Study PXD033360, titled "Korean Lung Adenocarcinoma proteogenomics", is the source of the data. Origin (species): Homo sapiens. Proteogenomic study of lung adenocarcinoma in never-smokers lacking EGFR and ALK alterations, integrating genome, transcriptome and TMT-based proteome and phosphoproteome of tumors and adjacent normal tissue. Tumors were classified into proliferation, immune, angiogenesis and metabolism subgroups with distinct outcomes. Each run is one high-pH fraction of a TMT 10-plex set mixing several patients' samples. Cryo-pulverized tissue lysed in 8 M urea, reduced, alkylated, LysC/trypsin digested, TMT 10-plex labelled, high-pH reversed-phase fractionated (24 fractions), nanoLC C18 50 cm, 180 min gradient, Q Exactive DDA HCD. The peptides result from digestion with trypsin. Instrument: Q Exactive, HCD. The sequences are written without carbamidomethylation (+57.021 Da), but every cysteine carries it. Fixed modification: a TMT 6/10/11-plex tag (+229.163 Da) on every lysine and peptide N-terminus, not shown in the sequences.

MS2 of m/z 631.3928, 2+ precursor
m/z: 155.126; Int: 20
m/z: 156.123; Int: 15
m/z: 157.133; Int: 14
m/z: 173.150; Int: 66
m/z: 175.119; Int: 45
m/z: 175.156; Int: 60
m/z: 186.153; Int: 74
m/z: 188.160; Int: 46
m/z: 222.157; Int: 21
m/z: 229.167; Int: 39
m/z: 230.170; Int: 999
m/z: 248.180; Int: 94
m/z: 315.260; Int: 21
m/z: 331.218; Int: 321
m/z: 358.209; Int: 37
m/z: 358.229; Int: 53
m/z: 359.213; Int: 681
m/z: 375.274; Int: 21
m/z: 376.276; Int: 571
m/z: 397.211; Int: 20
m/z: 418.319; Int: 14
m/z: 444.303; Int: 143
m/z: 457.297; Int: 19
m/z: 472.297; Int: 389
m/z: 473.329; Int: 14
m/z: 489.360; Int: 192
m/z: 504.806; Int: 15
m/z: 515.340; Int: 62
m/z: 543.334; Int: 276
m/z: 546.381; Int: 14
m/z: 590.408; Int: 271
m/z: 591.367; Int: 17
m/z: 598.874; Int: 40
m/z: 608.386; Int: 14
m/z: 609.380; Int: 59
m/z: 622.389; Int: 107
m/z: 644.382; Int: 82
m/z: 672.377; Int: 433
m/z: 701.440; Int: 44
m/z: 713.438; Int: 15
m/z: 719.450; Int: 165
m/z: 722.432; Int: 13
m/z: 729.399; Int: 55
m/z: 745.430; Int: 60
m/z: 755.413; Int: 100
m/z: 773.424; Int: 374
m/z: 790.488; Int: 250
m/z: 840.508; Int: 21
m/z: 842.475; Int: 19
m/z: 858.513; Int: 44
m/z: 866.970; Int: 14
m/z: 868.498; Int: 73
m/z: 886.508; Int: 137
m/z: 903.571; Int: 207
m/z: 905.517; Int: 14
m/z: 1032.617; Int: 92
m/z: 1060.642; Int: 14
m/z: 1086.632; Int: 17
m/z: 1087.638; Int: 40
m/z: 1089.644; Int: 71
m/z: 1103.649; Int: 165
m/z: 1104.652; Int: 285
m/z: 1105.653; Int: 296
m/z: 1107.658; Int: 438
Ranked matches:
#1 ELAETIK (99%)
Formula: C51[13C]8H102N10[15N]2O17
Calculated monoisotopic mass: 1260.7695 Da
Precursor error: +1.2 ppm
Matched intensity: 71%
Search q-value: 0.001
From protein: DNA mismatch repair protein Msh6 (MSH6, P52701)
Location: 1234-1240
Neutral mass: 1260.771 Da
Peak assignments: 230.170: tag ion | 331.218: a1 | 359.213: b1 | 376.276: y1 | 444.303: a2 | 472.297: b2 | 489.360: y2 | 515.340: a3 | 543.334: b3 | 590.408: y3 | 622.389: parent-H2O^2 | 644.382: a4 | 672.377: b4 | 701.440: y4-H2O | 719.450: y4 | 745.430: a5 | 755.413: b5-H2O | 773.424: b5 | 790.488: y5 | 858.513: a6 | 868.498: b6-H2O | 886.508: b6 | 903.571: y6